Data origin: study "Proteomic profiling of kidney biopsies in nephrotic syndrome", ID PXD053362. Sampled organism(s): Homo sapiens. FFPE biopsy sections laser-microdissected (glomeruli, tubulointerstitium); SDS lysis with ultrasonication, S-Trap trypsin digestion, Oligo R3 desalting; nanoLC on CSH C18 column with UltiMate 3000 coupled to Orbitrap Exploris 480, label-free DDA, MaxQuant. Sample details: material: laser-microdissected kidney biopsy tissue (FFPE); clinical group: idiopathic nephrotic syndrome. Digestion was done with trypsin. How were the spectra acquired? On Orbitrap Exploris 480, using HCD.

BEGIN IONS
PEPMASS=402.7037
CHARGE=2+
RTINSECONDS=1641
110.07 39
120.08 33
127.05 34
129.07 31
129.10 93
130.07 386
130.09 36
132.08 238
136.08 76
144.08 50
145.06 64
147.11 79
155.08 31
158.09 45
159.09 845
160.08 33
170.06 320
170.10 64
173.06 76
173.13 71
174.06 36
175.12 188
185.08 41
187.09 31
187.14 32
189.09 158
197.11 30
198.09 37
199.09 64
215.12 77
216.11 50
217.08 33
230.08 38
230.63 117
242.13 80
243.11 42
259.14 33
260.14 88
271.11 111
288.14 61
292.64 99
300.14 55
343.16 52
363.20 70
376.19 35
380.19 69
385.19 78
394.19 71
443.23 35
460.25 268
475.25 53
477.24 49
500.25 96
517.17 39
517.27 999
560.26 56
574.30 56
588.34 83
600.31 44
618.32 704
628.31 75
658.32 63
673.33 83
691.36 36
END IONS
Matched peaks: 517.27 = y5, 159.09 = immonium W, 618.32 = y6, 460.25 = y4, 175.12 = y1, 189.09 = ST internal, 230.63 = y4++, 500.25 = y5-NH3, 260.14 = a2, 394.19 = prec-NH3++, 363.20 = y3, 288.14 = b2, 343.16 = TGPS internal, 158.09 = y1-NH3, 600.31 = y6-H2O, 443.23 = y4-NH3, 259.14 = y5++, 155.08 = GP internal
Suggested sequence: WTGPSTR, 98%
Error: +0.3 ppm | Taxon: Homo sapiens | Stretches of unproven order: S5-T6